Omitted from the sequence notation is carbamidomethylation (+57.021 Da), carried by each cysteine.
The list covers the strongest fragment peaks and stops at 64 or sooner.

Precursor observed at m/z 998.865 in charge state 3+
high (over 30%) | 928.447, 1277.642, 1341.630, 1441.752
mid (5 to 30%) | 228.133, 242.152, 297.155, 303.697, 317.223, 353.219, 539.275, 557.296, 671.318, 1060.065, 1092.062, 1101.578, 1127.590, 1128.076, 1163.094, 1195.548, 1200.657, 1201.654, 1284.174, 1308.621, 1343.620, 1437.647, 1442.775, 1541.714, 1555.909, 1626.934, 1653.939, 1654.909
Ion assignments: none made
Proposed sequence: none found
Precursor neutral mass: 2993.573 Da

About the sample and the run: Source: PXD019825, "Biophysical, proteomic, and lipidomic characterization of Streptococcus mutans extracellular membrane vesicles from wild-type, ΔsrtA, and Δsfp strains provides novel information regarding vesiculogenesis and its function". The material is from Streptococcus mutans serotype C. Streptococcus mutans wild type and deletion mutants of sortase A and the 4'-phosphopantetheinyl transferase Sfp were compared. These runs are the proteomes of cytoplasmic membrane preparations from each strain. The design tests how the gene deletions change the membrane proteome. Sample details: material: cytoplasmic membrane; medium: Terleckyj defined medium; genotype: srtA deletion. Proteins were subjected to digestion with trypsin. Data were collected on Q Exactive HF.